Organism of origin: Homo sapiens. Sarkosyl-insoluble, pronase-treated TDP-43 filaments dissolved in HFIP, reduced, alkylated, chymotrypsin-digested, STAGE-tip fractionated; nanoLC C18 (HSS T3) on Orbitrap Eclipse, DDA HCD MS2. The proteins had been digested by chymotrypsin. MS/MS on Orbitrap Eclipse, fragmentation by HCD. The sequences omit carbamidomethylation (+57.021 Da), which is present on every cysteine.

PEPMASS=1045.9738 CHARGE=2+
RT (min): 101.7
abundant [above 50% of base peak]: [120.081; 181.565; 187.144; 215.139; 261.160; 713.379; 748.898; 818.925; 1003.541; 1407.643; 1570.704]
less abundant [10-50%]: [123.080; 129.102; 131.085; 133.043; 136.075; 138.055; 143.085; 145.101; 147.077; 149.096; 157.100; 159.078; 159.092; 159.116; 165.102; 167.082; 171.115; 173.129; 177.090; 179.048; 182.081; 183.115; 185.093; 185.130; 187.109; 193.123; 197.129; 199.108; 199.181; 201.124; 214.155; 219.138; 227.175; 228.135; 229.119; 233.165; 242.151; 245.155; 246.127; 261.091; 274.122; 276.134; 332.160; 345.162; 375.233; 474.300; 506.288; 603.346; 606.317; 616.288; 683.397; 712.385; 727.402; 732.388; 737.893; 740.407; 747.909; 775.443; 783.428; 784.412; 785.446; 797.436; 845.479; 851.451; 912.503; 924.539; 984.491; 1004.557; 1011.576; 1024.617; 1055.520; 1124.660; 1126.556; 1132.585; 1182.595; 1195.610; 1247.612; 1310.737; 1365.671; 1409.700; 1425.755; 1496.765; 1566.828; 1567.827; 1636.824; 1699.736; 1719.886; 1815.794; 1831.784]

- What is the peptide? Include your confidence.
  IFMEYCDEGTLEEVSRL
Probability correct: 0.99

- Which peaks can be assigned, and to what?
  imm F: 120.081
imm C(cam): 133.043
imm Y: 136.075
a2: 233.165
b2: 261.160
y3: 375.233
y4: 474.300
y5: 603.346
y6: 732.388
y7: 845.479
y9: 1003.541
y10: 1132.585
y11: 1247.612
y12: 1407.643
y13: 1570.704
y14: 1699.736

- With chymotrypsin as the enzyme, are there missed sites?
  Total missed: 3 (after F2, Y5 and L11).